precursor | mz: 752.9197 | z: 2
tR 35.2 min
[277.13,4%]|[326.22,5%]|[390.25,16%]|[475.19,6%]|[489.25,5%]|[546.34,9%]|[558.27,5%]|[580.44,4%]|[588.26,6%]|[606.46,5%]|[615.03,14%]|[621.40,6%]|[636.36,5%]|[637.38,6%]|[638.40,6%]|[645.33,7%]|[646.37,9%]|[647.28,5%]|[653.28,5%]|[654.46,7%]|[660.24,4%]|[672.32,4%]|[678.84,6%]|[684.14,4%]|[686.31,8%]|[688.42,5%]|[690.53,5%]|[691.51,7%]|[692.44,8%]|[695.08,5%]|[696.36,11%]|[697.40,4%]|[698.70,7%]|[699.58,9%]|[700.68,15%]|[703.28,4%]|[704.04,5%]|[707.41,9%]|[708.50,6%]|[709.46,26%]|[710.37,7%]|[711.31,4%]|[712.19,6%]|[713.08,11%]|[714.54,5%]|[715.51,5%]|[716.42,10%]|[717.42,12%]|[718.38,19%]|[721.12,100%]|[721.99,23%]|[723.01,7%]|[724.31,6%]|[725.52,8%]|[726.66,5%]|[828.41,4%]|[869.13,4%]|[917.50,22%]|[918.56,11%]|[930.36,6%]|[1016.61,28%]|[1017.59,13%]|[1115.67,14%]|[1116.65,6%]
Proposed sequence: M(ox)ELVVK(cam)SVAAASVK - 70%
Observed mass: 1503.825 Da
Ions assigned:
* 277.13 = b2
* 390.25 = b3
* 475.19 = y5
* 489.25 = b4
* 546.34 = y6
* 588.26 = b5
* 615.03 = y12++
* 645.33 = y7
* 917.50 = y9
* 918.56 = y9 isotope
* 1016.61 = y10
* 1017.59 = y10 isotope
* 1115.67 = y11
* 1116.65 = y11 isotope

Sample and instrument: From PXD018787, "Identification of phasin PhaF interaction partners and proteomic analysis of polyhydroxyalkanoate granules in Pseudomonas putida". Organism(s): Pseudomonas putida KT2440. The sample: strain: KT2440; material: PHA granules; medium: M63 nitrogen-limited minimal medium with 15 mM sodium octanoate; time: 24 hours; extract: sucrose gradient granule isolation. Peptides were produced with trypsin as the protease. Tandem mass spectra were obtained on LTQ Orbitrap Velos by means of CID fragmentation. Fragment m/z values are accurate only to about 0.5.